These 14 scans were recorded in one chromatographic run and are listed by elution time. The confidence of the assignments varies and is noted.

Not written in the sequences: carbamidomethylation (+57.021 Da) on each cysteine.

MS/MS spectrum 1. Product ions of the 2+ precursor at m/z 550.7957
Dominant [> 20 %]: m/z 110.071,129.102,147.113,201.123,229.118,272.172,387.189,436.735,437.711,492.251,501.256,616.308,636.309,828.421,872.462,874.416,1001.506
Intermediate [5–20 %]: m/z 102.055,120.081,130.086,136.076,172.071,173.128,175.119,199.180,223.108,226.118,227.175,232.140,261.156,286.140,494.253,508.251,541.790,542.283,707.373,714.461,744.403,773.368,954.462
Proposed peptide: ILTHQFEGR - tentative or LLTHQFEGR - tentative
I/L variants: identical fragment masses.
Observed mass: 1099.577 Da
Interpreted peaks (top candidate): 102.055 is imm E, 110.071 is imm H, 120.081 is imm F, 175.119 is y1, 199.180 is a2, 227.175 is b2, 232.140 is y2, 387.189 is y6++, 437.711 is y7++, 494.253 is y8++, 508.251 is y4, 541.790 is prec-H2O++, 542.283 is prec-NH3++, 636.309 is y5, 773.368 is y6, 874.416 is y7

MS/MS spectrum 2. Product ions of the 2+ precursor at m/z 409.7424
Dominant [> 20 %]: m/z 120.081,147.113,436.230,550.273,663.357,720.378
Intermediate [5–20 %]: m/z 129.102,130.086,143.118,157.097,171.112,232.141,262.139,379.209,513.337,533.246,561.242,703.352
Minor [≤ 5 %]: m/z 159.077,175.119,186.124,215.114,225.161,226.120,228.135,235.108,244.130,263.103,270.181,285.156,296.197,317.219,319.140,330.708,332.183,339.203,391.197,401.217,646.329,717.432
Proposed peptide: TGFPVVAK - confident
Chemical formula: C39H63N9O10
Monoisotopic mass: 817.4698 Da
Observed mass: 817.470 Da
Interpreted peaks: 120.081 is imm F, 129.102 is y1-H2O, 130.086 is y1-NH3, 147.113 is y1, 159.077 is b2, 317.219 is y3, 330.708 is y6++, 513.337 is y5, 717.432 is y7
Further peaks fit a co-eluting peptide: VGINGFGR/2 at m/z 410.23, with 157.097 is b2, 175.119 is y1, 232.141 is y2, 270.181 is b3, 379.209 is y3, 436.230 is y4, 550.273 is y5, 663.357 is y6, 720.378 is y7

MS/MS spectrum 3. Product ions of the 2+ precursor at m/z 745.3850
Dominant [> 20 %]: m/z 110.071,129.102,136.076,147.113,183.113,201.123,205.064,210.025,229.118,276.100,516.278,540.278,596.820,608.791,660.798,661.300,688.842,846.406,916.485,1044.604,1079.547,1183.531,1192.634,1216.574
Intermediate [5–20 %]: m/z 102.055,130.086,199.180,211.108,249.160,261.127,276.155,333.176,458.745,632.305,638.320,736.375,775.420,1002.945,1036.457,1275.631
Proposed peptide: LTEEELKEIEEK - fairly confident
Chemical formula: C64H108N14O26
Monoisotopic mass: 1488.7559 Da
Observed mass: 1488.755 Da
Interpreted peaks: 102.055 is imm E, 129.102 is y1-H2O, 130.086 is y1-NH3, 147.113 is y1, 276.155 is y2, 638.320 is y10++, 688.842 is y11++, 736.375 is prec-H2O++, 775.420 is y6, 1275.631 is y10

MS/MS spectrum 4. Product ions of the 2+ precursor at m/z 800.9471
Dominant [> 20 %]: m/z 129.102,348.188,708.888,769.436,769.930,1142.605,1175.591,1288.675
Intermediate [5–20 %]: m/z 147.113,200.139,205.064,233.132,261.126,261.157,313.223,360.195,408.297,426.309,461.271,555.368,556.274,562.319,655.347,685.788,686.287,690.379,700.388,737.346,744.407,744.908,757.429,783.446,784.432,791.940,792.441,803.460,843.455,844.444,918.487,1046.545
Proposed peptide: IAKLEQDLQTLSNK - confident
Chemical formula: C69H121N19O24
Monoisotopic mass: 1599.8832 Da
Observed mass: 1599.880 Da
Interpreted peaks: 129.102 is y1-H2O, 147.113 is y1, 200.139 is internal AK, 261.157 is y2, 313.223 is b3, 348.188 is y3, 408.297 is b4-H2O, 426.309 is b4, 461.271 is y4, 562.319 is y5, 690.379 is y6, 708.888 is y12++, 744.407 is y13++, 744.908 is y13++ isotope, 791.940 is prec-H2O++, 792.441 is prec-NH3++, 803.460 is y7, 918.487 is y8, 1046.545 is y9, 1175.591 is y10, 1288.675 is y11

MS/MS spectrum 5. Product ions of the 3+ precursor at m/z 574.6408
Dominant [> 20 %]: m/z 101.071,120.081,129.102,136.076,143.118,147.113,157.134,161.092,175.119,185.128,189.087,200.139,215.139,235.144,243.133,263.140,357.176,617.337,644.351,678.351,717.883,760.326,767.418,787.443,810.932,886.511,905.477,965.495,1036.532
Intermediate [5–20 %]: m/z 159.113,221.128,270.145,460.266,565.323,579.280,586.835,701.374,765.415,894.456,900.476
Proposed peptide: TSVFDEEEKQLLRK - fairly confident
Chemical formula: C75H124N20O26
Monoisotopic mass: 1720.8996 Da
Observed mass: 1720.901 Da
Interpreted peaks: 101.071 is imm Q, 120.081 is imm F, 129.102 is y1-H2O, 147.113 is y1, 161.092 is a2, 189.087 is b2, 200.139 is y3-NH3++, 270.145 is b3-H2O, 586.835 is y9++, 644.351 is y10++, 717.883 is y11++, 767.418 is y12++, 810.932 is y13++

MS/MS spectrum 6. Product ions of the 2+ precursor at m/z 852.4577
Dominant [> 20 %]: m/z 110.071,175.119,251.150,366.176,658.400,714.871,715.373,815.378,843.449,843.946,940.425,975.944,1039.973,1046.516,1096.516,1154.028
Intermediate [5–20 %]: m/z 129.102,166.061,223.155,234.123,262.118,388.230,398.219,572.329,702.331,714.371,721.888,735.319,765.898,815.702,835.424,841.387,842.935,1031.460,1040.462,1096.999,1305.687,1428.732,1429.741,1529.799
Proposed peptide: FNIGEKLEDVRVER - fairly confident
Chemical formula: C74H122N22O24
Monoisotopic mass: 1702.9002 Da
Observed mass: 1702.901 Da
Interpreted peaks: 175.119 is y1, 234.123 is a2, 262.118 is b2, 572.329 is y9++, 658.400 is y5, 843.449 is prec-H2O++, 843.946 is prec-NH3++, 1046.516 is b9, 1529.799 is b13

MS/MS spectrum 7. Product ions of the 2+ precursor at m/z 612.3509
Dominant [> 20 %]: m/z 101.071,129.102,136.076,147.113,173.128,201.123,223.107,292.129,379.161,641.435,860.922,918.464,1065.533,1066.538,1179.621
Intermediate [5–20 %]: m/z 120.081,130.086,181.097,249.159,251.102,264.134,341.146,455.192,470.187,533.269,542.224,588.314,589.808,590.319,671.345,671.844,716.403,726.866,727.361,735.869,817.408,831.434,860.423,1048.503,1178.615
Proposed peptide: (pyro)-QTGAEIPLGVKK - fairly confident
Chemical formula: C55H94N14O17
Monoisotopic mass: 1222.6921 Da
Observed mass: 1222.687 Da
Interpreted peaks: 101.071 is imm Q, 129.102 is y1-H2O, 130.086 is y1-NH3, 147.113 is y1, 341.146 is b4, 470.187 is b5, 641.435 is y6
Further peaks fit a co-eluting peptide: ISYQYIFSDKNNNVK/3 at m/z 611.64, with 201.123 is b2, 588.314 is y5, 716.403 is y6, 831.434 is y7, 918.464 is y8, 1065.533 is y9, 1178.615 is y10

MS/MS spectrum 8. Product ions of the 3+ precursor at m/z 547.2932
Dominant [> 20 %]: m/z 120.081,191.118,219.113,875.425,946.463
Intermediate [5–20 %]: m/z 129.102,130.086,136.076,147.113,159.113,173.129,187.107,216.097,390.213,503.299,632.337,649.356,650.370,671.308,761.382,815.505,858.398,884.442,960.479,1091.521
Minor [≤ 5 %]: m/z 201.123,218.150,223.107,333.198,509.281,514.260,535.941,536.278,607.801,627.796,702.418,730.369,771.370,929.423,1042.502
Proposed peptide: NPEGANEIINKLEAK - fairly confident
Chemical formula: C70H118N20O25
Monoisotopic mass: 1638.8577 Da
Observed mass: 1638.858 Da
Interpreted peaks: 129.102 is y1-H2O, 130.086 is y1-NH3, 147.113 is y1, 201.123 is y2-NH3, 218.150 is y2, 509.281 is y14+++, 650.370 is y12++, 702.418 is y6, 815.505 is y7
Further peaks fit a co-eluting peptide: FANEELGWK/2 at m/z 547.27, with 219.113 is b2, 390.213 is y3, 503.299 is y4, 761.382 is y6, 875.425 is y7, 946.463 is y8

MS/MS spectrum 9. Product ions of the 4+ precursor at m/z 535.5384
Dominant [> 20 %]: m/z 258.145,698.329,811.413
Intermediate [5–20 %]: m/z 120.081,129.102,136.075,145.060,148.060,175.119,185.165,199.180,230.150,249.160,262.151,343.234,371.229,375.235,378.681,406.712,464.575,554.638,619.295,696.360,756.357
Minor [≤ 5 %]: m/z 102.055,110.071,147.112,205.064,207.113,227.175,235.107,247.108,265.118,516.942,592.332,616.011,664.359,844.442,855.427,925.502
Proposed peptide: EYALLNRNPVIVHANCVR with an M+1 precursor - leaning or EYALLDRNPVIVHANCVR - doubtful
More than one sequence is compatible with the scan.
Observed mass: 2138.124 Da (M+1 peak)
Interpreted peaks (top candidate): 102.055 is a1, 110.071 is imm H, 136.075 is imm Y, 175.119 is y1, 265.118 is a2, 378.681 is y6++, 516.942 is y13+++, 554.638 is y14+++, 592.332 is y15+++, 616.011 is y16+++, 619.295 is y5, 756.357 is y6, 844.442 is b15-NH3++, 855.427 is y7

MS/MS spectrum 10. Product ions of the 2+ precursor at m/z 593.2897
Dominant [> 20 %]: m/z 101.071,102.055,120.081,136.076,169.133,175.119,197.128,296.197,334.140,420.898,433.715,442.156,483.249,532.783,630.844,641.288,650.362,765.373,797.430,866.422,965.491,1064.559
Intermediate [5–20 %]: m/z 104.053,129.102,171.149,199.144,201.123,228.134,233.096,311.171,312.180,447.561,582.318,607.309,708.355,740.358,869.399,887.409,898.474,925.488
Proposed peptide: MEQFFVTQR - fairly confident
Chemical formula: C53H80N14O15S
Monoisotopic mass: 1184.5648 Da
Observed mass: 1184.565 Da
Interpreted peaks: 101.071 is imm Q, 102.055 is imm E, 104.053 is imm M, 120.081 is imm F, 175.119 is y1, 233.096 is a2, 650.362 is y5, 797.430 is y6, 925.488 is y7

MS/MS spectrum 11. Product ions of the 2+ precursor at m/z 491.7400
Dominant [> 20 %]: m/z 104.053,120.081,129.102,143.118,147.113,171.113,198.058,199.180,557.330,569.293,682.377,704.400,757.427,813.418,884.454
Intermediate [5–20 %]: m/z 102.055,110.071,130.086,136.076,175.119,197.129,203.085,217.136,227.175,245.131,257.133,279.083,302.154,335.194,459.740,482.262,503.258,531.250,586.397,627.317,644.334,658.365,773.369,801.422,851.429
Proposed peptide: MM(ox)FPLAEK - fairly confident or M(ox)MFPLAEK - doubtful
Too few site-determining ions to place the modification firmly.
Chemical formula: C44H71N9O12S2
Monoisotopic mass: 981.4664 Da
Observed mass: 981.465 Da
Interpreted peaks (top candidate): 102.055 is imm E, 104.053 is imm M, 120.081 is imm F, 129.102 is y1-H2O, 130.086 is y1-NH3, 147.113 is y1, 279.083 is b2, 459.740 is prec-CH4SO++, 557.330 is y5, 704.400 is y6, 851.429 is y7
Further peaks fit a co-eluting peptide: VAMLSFSTK/2 at m/z 492.26, with 171.113 is b2, 302.154 is b3, 335.194 is y3, 482.262 is y4, 569.293 is y5, 682.377 is y6, 813.418 is y7, 884.454 is y8

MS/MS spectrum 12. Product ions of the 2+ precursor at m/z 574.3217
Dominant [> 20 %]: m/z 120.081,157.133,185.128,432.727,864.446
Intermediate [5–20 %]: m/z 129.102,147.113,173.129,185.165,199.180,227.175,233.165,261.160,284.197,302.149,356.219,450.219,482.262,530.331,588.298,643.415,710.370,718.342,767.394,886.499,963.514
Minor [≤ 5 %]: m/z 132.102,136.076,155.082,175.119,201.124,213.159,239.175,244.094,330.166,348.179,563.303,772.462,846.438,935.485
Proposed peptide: ALVPGFISTDK - confident
Chemical formula: C53H86N12O16
Monoisotopic mass: 1146.6285 Da
Observed mass: 1146.629 Da
Interpreted peaks: 120.081 is imm F, 129.102 is y1-H2O, 147.113 is y1, 155.082 is internal PG, 157.133 is a2, 173.129 is internal IS-CO, 185.128 is b2, 185.165 is internal LV-CO, 201.124 is internal IS, 213.159 is internal LV, 233.165 is internal FI-CO, 261.160 is internal FI, 284.197 is b3, 302.149 is internal PGF, 432.727 is y8++, 450.219 is y4, 482.262 is y9++, 563.303 is y5, 710.370 is y6, 767.394 is y7, 846.438 is y8-H2O, 864.446 is y8, 886.499 is b9, 963.514 is y9

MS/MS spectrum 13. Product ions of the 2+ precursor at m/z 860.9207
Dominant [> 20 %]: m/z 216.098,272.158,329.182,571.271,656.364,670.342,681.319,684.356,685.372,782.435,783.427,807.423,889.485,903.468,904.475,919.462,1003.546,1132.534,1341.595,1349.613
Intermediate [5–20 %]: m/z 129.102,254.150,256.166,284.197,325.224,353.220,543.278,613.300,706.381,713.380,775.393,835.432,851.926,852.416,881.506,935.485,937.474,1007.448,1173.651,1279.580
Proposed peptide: TNLLM(ox)GNWAAAASDAAK - fairly confident
Chemical formula: C73H117N21O25S
Monoisotopic mass: 1719.8250 Da
Observed mass: 1719.827 Da
Interpreted peaks: 129.102 is y1-H2O, 216.098 is b2, 272.158 is y3-NH3, 329.182 is b3, 775.393 is y9, 1132.534 is y12, 1279.580 is y13

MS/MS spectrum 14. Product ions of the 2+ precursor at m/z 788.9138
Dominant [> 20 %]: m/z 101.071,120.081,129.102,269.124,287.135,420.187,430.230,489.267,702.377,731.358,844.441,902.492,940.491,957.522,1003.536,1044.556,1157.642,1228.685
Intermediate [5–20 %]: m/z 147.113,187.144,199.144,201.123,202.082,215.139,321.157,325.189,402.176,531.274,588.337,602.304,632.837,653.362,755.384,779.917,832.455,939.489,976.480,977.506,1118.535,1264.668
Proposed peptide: SGGFALSLIEATPADK - confident
Chemical formula: C70H113N17O24
Monoisotopic mass: 1575.8144 Da
Observed mass: 1575.813 Da
Interpreted peaks: 120.081 is imm F, 129.102 is y1-H2O, 147.113 is y1, 201.123 is internal LS, 202.082 is b3, 402.176 is b5-H2O, 420.187 is b5, 430.230 is y4, 531.274 is y5, 731.358 is y7, 844.441 is y8, 940.491 is y9-NH3, 957.522 is y9, 1044.556 is y10, 1157.642 is y11, 1228.685 is y12
Further peaks fit a co-eluting peptide: GTQLGTITGVDGDFTLSNVPSSAK/3 at m/z 789.07, with 287.135 is b3, 489.267 is y5, 588.337 is y6, 702.377 is y7, 902.492 is y9, 1003.536 is y10

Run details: Protease used: trypsin. These are HCD spectra acquired on Orbitrap Exploris 480.